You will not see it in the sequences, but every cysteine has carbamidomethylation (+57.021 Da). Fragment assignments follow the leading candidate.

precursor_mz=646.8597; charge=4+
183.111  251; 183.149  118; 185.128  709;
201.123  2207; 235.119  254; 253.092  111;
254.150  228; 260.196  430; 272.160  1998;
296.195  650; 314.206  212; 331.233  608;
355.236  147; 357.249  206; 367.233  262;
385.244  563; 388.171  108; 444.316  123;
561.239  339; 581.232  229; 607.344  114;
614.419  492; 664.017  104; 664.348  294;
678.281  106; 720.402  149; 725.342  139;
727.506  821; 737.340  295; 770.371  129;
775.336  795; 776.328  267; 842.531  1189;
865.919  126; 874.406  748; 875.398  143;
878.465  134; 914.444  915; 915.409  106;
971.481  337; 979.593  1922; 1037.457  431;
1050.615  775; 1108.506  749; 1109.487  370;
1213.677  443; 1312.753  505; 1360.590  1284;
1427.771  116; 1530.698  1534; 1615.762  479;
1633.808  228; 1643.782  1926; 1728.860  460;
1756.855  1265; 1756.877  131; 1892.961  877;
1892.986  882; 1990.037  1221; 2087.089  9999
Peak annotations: 183.111: b2-H2O; 185.128: IA internal; 201.123: b2; 235.119: PH internal; 253.092: HD internal; 254.150: SIA-H2O internal; 260.196: y2; 272.160: SIA internal; 296.195: b3-H2O; 314.206: b3; 331.233: y3; 357.249: a4; 367.233: b4-H2O; 385.244: b4; 444.316: y4; 561.239: PPHND internal; 607.344: y11++; 614.419: y6; 664.017: y18+++; 678.281: PHNDVD internal; 727.506: y7; 842.531: y8; 878.465: y16++; 979.593: y9; 1050.615: y10; 1213.677: y11; 1312.753: y12; 1427.771: y13; 1892.986: y17; 1990.037: y18; 2087.089: y19
Candidate: ISIAIPPHNDVDVYAHDIGLIAIK
Estimated confidence: 0.99
Formula: C119H190N30O34 | Mass error: +1.4 ppm | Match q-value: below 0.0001

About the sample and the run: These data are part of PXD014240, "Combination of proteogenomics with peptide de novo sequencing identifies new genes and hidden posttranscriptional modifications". Source species: Sordaria macrospora. The sample: strain: R19027 (wild type); genotype: wild type; genome: PRJNA391581; material: mycelium; time: 7 days; medium: BMM liquid medium; method: trypsin digestion, pH 8. Digestion enzyme: trypsin.